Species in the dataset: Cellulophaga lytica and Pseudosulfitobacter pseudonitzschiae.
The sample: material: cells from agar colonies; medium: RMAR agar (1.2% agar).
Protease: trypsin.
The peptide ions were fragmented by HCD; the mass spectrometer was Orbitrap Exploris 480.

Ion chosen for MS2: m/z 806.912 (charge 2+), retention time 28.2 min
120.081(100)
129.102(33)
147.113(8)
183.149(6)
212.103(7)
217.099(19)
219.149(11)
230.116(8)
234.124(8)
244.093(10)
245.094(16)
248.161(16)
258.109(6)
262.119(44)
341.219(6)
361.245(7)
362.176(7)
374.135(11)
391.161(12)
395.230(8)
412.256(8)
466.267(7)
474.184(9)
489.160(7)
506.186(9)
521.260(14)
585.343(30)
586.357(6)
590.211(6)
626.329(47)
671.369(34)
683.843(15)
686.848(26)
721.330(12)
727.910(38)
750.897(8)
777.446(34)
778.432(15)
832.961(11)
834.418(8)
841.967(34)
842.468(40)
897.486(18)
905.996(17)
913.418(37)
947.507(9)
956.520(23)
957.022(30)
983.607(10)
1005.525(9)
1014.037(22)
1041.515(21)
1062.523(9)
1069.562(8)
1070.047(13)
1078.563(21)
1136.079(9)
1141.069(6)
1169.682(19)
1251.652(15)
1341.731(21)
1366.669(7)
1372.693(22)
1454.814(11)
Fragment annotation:
  913.418 y7
  1041.515 y8 +K
  521.260 y8^2
  1251.652 y10 +PI
  626.329 y10^2
  1366.669 y11 +D
  683.843 y11^2
  362.176 b3 +FVD
  219.149 a2
  391.161 internal FEN
  120.081 immonium F
Best match: FVDPIKGQYFENR 90%
Theoretical neutral mass: 1611.8045 Da | Intensity explained: 26% | Organism: Cellulophaga lytica